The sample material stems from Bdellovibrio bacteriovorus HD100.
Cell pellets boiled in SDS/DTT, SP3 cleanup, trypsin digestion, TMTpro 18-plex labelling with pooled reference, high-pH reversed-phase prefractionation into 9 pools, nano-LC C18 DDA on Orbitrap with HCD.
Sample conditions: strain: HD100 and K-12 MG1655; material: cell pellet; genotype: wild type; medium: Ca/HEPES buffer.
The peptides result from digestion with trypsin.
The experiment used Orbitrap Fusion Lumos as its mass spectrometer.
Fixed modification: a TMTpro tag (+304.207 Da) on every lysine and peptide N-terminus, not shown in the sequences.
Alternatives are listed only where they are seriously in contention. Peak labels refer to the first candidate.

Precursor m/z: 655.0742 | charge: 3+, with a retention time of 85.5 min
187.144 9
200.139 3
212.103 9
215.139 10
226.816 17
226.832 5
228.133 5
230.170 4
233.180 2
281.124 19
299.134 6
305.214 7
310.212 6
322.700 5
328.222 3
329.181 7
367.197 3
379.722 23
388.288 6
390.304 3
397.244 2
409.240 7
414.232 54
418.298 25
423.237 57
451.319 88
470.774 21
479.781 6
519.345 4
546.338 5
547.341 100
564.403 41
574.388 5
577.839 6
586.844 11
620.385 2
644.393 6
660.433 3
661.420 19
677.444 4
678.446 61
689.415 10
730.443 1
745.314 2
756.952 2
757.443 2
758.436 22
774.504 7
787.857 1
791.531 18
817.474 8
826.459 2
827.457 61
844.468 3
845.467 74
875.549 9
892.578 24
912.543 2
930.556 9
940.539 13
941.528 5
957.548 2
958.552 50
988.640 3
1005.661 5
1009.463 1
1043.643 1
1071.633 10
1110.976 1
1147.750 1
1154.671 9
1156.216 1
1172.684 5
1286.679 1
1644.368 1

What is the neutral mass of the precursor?
1962.201 Da, calculated as (m/z − 1.00728) × 3.

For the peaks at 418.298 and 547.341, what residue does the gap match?
Delta = 129.043; match: glutamate (E) (residue mass 129.043).

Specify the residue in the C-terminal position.
Lysine, i.e. K.

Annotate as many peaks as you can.
187.144: internal IT-CO
200.139: internal LN-CO
212.103: internal PN
215.139: internal IT
228.133: internal LN
281.124: internal PNS-H2O
299.134: internal PNS
305.214: tag ion
310.212: internal LIT-H2O
328.222: internal LIT
329.181: internal TLN
390.304: a1
418.298: b1
451.319: y1
519.345: a2
547.341: b2
564.403: y2
644.393: b3
660.433: y3-H2O
661.420: y3-NH3
678.446: y3
730.443: a4
758.436: b4
774.504: y4-NH3
791.531: y4
817.474: a5
827.457: b5-H2O
845.467: b5
875.549: y5-NH3
892.578: y5
930.556: a6
940.539: b6-H2O
941.528: b6-NH3
958.552: b6
988.640: y6-NH3
1005.661: y6
1043.643: a7
1071.633: b7
1154.671: b8-H2O
1172.684: b8

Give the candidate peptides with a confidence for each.
IEPNSLITLNLK 0.99